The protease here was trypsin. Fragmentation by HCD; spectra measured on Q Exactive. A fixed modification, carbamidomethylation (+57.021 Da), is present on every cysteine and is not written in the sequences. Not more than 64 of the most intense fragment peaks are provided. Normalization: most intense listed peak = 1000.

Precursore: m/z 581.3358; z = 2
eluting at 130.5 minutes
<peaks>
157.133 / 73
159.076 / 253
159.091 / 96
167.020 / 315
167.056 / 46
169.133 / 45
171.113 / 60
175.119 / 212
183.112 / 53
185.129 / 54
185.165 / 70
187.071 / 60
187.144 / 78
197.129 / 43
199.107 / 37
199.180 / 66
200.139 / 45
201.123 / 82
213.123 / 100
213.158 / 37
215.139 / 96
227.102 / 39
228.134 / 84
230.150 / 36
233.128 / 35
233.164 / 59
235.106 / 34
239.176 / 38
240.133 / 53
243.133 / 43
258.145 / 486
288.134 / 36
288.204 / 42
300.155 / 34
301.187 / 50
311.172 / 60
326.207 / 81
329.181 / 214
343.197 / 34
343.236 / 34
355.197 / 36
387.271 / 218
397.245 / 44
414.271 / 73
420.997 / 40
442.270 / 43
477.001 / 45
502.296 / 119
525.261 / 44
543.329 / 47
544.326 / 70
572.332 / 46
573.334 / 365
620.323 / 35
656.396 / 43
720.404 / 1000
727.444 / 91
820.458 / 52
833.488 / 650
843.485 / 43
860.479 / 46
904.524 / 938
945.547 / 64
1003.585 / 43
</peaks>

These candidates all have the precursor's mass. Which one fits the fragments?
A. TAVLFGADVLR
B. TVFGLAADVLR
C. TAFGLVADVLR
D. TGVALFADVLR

Candidate D.

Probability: 99%
Peaks accounted for: {"175.119": "y1", "288.204": "y2", "387.271": "y3", "502.296": "y4", "573.334": "y5", "720.404": "y6", "833.488": "y7", "904.524": "y8", "1003.585": "y9", "159.076": "b2", "258.145": "b3", "329.181": "b4", "442.270": "b5", "240.133": "b3-H2O", "311.172": "b4-H2O", "230.150": "a3", "301.187": "a4", "414.271": "a5", "572.332": "parent-H2O++", "157.133": "int(AL-CO)", "171.113": "int(VA)", "185.129": "int(AL)", "185.165": "int(VL-CO)", "187.071": "int(AD)", "213.158": "int(VL)", "228.134": "int(GVA)"}